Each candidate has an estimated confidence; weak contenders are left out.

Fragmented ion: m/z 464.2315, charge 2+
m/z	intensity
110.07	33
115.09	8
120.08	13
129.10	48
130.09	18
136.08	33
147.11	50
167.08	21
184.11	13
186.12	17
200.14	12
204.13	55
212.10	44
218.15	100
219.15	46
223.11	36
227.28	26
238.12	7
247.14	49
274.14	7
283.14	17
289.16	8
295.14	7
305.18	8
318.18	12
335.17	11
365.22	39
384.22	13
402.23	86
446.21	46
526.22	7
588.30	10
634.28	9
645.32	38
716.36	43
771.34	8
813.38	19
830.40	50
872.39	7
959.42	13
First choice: PNAGGEPTGK, 99%
PTMs: none
Monoisotopic mass: 926.4458 Da
Precursor mass error: +2.9 ppm
Matched intensity: 49%
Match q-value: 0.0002
Neutral mass: 926.448 Da
Interpreted peaks:
402.23	y4
204.13	y2
147.11	y1
830.40	y9
129.10	y1-18
212.10	b2
716.36	y8
645.32	y7
813.38	y9-17
130.09	y1-17
283.14	b3
186.12	y2-18
184.11	a2
384.22	y4-18
588.30	y6
305.18	y3
526.22	b6

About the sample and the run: Digestion enzyme: trypsin. Note that fragmentation was by HCD.